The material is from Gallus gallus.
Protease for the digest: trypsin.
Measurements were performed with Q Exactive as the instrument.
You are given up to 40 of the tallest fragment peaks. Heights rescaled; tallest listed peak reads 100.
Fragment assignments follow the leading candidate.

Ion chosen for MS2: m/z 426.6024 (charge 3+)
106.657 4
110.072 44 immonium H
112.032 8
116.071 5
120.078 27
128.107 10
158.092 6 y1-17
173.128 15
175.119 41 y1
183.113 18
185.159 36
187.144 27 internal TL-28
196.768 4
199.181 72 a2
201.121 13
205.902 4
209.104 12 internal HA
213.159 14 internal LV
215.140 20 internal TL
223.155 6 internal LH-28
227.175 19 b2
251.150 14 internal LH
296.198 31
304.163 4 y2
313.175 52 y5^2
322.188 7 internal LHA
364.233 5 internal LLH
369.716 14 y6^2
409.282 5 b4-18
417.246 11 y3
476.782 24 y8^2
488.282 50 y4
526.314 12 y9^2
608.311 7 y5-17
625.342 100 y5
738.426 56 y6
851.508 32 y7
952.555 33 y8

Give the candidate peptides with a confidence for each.
ILVTLLHALER, probability 0.99

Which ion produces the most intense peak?
The peak at m/z 625.342 is the ion y5, which here means the last 5 residues (HALER), charge 1+.

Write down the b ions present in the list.
b2.